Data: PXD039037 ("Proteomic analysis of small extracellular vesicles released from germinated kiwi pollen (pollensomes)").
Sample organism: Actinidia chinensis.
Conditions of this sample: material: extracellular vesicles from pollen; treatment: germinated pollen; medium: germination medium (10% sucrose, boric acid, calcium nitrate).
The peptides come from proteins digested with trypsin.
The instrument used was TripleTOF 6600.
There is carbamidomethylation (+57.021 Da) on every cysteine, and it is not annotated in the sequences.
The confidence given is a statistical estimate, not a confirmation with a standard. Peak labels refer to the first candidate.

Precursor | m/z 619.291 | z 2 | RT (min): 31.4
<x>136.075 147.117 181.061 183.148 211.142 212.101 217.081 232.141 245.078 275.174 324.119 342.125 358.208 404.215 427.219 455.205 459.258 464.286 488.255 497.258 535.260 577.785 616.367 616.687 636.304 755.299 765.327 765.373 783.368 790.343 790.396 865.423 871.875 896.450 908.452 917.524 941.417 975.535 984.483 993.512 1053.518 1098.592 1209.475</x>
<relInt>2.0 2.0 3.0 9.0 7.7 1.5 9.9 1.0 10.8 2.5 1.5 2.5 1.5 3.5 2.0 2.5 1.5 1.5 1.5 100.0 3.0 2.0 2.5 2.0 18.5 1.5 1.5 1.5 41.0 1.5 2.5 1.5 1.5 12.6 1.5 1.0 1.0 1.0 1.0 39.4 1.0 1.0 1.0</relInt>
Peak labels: 275.174 = y3, 404.215 = y4, 535.260 = y5, 636.304 = y6, 783.368 = y7, 896.450 = y8, 993.512 = y9, 497.258 = y9^2, 245.078 = b2, 342.125 = b3, 455.205 = b4, 765.373 = y7-H2O, 488.255 = y9-H2O^2, 324.119 = b3-H2O, 217.081 = a2, 427.219 = a4, 211.142 = int(PL), 459.258 = int(PLFT)
Plausible peptides: {"DEPLFTMEAGK": "99%"}
PTMs: none
Calculated monoisotopic mass: 1236.5696 Da
Share of listed intensity explained: 85%
Bonds covered: 7 of 10
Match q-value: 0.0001